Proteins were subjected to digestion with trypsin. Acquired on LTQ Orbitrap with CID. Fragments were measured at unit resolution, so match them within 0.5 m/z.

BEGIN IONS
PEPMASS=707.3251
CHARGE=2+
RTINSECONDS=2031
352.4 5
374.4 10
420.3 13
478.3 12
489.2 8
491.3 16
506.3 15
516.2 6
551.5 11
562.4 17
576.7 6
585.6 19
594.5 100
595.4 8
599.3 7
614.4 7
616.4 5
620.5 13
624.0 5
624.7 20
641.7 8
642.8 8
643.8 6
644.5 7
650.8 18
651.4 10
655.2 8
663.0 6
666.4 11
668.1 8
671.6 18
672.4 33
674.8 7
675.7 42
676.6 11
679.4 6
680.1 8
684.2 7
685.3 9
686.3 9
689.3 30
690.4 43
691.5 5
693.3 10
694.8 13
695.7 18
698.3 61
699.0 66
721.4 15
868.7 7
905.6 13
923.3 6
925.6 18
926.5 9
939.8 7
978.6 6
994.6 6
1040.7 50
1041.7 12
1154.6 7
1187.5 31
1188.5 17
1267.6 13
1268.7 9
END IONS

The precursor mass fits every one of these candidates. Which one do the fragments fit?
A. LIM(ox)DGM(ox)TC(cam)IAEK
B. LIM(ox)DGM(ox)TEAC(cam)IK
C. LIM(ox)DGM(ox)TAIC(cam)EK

Choice B (LIM(ox)DGM(ox)TEAC(cam)IK). Matched b and y ions per candidate: 12 for A, 17 for B and 13 for C.

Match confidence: 0.99
Explained peaks:
ion	m/z
y10(2+)	594.5
parent-H2O(2+)	698.3
y9	1040.7
y10	1187.5
y8	925.6
y11(2+)	650.8
y10 M+1	1188.5
y4	491.3
y6	721.4
y3	420.3
b11	1267.6
y9 M+1	1041.7
b3	374.4
b6	693.3
b11 M+1	1268.7
y8 M+1	926.5
b4	489.2
b10	1154.6
b8	923.3
b9	994.6
y6-H2O(2+)	352.4